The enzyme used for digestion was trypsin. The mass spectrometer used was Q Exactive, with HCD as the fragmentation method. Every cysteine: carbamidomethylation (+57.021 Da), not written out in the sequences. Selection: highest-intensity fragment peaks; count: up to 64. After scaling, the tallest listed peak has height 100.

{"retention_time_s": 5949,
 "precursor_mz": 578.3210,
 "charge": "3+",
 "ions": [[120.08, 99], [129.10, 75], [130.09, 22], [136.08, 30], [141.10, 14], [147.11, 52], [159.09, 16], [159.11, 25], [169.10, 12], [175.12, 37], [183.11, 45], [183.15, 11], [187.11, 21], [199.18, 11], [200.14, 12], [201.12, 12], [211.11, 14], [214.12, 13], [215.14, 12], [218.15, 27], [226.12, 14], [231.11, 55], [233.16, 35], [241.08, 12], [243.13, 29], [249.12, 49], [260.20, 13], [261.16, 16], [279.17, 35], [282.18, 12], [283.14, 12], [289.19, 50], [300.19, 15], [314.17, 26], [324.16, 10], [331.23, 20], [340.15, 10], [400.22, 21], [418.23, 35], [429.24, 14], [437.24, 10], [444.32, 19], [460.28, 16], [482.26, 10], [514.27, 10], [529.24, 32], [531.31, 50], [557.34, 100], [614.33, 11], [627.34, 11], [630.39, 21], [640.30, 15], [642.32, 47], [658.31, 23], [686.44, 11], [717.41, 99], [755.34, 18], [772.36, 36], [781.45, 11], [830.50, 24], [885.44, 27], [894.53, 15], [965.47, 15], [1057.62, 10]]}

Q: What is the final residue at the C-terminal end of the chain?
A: Residue: lysine (K).

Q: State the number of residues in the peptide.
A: A total of 16 residues.

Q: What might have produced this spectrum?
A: EFGDKVNLLSVLEAAK
Posterior probability: 99%

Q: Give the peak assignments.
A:
120.08	imm F
129.10	y1-H2O
130.09	y1-NH3
147.11	y1
200.14	y2-H2O
201.12	y2-NH3
218.15	y2
249.12	a2
282.18	int(LSV-H2O)
289.19	y3
300.19	int(LSV)
314.17	int(LEA)
400.22	y4-H2O
418.23	y4
429.24	int(SVLE)
531.31	y5
658.31	b6-H2O
717.41	y7
772.36	b7-H2O
830.50	y8
885.44	b8-H2O
1057.62	y10